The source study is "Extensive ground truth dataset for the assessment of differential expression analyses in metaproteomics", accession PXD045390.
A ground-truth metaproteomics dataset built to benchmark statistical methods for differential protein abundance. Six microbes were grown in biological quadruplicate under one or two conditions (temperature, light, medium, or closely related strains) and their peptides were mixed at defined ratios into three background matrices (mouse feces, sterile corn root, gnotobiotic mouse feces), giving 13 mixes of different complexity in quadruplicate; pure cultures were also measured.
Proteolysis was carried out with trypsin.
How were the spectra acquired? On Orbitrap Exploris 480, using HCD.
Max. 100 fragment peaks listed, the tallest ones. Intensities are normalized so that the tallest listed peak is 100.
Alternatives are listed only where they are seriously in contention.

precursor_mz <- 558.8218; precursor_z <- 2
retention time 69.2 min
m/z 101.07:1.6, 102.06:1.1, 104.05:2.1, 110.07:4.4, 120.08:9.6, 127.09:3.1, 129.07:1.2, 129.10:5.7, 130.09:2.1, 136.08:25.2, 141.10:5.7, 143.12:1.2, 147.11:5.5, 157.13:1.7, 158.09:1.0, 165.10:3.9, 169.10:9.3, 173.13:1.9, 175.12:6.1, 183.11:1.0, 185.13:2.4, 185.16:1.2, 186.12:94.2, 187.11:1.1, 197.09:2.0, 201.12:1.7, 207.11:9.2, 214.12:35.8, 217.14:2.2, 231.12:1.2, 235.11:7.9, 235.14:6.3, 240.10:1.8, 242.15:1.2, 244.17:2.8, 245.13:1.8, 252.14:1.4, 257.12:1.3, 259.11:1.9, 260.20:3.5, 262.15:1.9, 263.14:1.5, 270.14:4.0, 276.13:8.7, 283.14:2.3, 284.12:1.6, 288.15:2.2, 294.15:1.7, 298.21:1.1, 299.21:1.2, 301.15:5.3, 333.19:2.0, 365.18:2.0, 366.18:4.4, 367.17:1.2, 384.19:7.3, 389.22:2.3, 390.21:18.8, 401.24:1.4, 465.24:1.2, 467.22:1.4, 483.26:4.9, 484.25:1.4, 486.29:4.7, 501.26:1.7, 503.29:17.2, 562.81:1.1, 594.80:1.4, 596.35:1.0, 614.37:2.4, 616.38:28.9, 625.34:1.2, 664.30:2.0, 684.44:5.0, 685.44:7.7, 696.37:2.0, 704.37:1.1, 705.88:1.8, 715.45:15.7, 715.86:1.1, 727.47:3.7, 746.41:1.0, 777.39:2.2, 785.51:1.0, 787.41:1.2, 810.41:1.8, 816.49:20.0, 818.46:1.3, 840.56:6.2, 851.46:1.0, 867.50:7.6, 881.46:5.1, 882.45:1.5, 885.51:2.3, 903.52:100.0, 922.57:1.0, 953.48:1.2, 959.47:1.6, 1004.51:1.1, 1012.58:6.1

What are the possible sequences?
{"NVSTVILGASR": 0.99}

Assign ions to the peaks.
175.12  y1
262.15  y2
333.19  y3
390.21  y4
503.29  y5
616.38  y6
715.45  y7
816.49  y8
903.52  y9
214.12  b2
301.15  b3
501.26  b5
158.09  y1-NH3
245.13  y2-NH3
885.51  y9-H2O
197.09  b2-NH3
283.14  b3-H2O
284.12  b3-NH3
384.19  b4-H2O
483.26  b5-H2O
186.12  a2
101.07  int(GA-CO)
129.07  int(GA)
169.10  int(VS-H2O)
173.13  int(TV-CO)
183.11  int(TV-H2O)
187.11  int(VS)
201.12  int(TV)
242.15  int(LGA)
270.14  int(VST-H2O)
288.15  int(VST)
401.24  int(STVI)

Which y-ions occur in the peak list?
y1, y2, y3, y4, y5, y6, y7, y8 and y9.

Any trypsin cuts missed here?
Zero missed sites.

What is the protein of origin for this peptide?
Aldo-keto oxidoreductase (RL2280, Q1MGZ5, Rhizobium johnstonii), residues 282 to 292 (shared; other genes: 18).

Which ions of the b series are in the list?
b2, b3 and b5.